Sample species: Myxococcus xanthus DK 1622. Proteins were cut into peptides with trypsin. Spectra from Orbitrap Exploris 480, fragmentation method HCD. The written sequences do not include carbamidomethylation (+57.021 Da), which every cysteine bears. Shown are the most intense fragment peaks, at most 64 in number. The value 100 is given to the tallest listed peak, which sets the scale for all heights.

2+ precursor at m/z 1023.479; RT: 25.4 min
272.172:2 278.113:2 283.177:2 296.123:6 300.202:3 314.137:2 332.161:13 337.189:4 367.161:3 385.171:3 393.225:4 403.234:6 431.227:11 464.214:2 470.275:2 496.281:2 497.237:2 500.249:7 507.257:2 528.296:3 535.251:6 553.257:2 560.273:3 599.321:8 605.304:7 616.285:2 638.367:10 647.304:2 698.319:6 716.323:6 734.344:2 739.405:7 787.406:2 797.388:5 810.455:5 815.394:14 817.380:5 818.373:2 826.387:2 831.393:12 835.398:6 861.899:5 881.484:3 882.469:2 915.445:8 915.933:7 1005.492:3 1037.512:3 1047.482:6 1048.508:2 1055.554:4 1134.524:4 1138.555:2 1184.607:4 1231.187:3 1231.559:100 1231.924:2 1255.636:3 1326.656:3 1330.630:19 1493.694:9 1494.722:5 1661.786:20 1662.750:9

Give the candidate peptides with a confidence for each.
ESPAPAYVPSPDTEPDAFR
Confidence: near certain
Also possible: none close

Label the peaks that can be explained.
mz,ion
1231.559,y11
1661.786,y15
1330.630,y12
815.394,b8
332.161,PAY internal
831.393,y15^2
431.227,PAYV internal
1493.694,y13
915.445,y17^2
599.321,PAPAYV internal
500.249,PAPAY internal
605.304,y5
535.251,b6-18
296.123,b3-18
716.323,b7
835.398,y7
698.319,b7-18
1047.482,y9
817.380,y7-18
797.388,b8-18
393.225,y3
337.189,PAPA internal
1134.524,y10
367.161,b4-18
385.171,b4
734.344,y6
818.373,y7-17
616.285,y11^2
314.137,b3
464.214,b5-18
553.257,b6

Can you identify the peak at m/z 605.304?
Peak at m/z 605.304, assigned y5: the last 5 residues (PDAFR), charge 1+.

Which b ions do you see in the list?
b3, b4, b6, b7 and b8.

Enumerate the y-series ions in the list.
y3, y5, y6, y7, y9, y10, y11, y12, y13, y15 and y17.

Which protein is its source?
Tetratricopeptide repeat protein (MXAN_1423, Q1DCE3), residues 1177 to 1195.